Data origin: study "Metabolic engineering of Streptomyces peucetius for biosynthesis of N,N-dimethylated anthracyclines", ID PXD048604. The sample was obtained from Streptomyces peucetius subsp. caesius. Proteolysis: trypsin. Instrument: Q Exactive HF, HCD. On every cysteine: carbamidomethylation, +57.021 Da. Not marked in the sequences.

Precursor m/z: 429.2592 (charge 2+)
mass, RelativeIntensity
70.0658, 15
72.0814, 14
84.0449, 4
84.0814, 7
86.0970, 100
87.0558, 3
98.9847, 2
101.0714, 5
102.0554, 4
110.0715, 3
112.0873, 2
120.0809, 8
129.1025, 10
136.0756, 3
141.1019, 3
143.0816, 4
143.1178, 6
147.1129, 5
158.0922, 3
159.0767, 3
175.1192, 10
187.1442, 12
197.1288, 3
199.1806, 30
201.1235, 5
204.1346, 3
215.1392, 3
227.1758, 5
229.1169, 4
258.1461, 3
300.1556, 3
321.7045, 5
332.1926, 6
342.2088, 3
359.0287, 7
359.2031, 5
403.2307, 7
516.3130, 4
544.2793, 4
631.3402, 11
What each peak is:
84.0449: imm. Q-NH3
84.0814: imm. K-NH3
86.0970: imm. L/I
101.0714: imm. Q
129.1025: y1-H2O
147.1129: y1
199.1806: a2
201.1235: internal-LD-CO
227.1758: b2
229.1169: internal-LD
258.1461: y2-NH3
300.1556: internal-DLA
332.1926: y3
403.2307: y4
516.3130: y5
631.3402: y6
Likeliest peptide: LLDLAGQK
Reliability: 99%
Other candidates: nothing close
Modifications: none; Matched intensity: 62%; Backbone bonds with an ion: 5 of 7; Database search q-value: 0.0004; Source protein: RNA helicase (OGH68_24125, A0ABY6IEF9); Residues: 114-121; Organism: Streptomyces peucetius; Stretches of unproven order: G6-Q7